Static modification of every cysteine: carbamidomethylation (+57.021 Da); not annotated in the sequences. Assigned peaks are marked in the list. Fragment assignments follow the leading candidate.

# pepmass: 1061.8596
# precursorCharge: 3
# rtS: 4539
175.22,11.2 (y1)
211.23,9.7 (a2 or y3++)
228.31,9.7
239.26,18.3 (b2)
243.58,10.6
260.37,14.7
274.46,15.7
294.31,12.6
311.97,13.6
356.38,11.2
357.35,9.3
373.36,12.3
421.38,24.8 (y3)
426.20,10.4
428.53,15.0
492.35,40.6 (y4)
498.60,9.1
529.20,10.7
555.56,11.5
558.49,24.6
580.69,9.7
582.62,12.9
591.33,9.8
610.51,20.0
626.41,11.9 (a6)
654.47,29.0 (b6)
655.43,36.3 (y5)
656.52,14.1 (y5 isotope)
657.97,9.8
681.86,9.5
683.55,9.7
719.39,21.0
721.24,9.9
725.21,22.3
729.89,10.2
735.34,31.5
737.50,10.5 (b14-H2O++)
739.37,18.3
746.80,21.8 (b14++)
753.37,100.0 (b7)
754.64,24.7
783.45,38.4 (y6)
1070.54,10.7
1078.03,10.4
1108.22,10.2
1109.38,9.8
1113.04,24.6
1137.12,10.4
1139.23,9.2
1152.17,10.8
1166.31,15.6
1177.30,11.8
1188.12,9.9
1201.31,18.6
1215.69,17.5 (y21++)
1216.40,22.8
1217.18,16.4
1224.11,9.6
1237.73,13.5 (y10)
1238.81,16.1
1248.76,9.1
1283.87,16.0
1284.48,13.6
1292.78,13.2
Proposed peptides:
#1 THTQDAVPLTLGQEFSGYVQQVQYAM[+15.9949]VR with an M+1 precursor - 0.80
Precursor neutral mass: 3182.557 Da (M+1 peak)

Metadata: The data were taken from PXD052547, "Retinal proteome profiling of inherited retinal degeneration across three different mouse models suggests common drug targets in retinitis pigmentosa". The biological material was derived from Mus musculus. The digestion used trypsin. Fragmentation was carried out by HCD, with Orbitrap Fusion Lumos as the instrument. Fragments were measured at unit resolution, so match them within 0.5 m/z.